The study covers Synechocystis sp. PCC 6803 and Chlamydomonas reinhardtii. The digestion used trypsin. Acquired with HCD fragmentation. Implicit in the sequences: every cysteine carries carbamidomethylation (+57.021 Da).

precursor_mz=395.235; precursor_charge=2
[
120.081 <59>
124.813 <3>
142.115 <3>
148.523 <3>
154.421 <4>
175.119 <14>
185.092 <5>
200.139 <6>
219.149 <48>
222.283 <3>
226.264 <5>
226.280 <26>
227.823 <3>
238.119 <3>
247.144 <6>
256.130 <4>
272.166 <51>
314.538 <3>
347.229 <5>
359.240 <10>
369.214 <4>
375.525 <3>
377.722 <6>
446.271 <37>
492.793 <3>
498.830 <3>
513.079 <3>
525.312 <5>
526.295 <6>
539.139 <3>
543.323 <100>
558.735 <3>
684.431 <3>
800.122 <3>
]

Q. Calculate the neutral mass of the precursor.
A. It comes to 788.455 Da, via (m/z − 1.00728) × 2.

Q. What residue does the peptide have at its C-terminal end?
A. Arginine (R).

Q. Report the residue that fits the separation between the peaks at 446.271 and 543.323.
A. The difference is 97.052, which corresponds to proline (P), residue mass 97.053.

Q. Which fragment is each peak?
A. y5 = 543.323; Imm-F = 120.081; y5 2+ = 272.166; a2 = 219.149; y4 = 446.271; y1 = 175.119; y3 = 359.240; y5-NH3 = 526.295; b2 = 247.144; y5-H2O = 525.312; internal PS = 185.092; internal PSA = 256.130; internal PSAL = 369.214; internal PSA-H2O = 238.119

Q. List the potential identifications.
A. FVPSALR
Confidence in the match: 90%

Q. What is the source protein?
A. Eukaryotic translation initiation factor 3 subunit A (CHLRE_13g564250v5, A0A2K3CZ51, Chlamydomonas reinhardtii), residues 997 to 1003.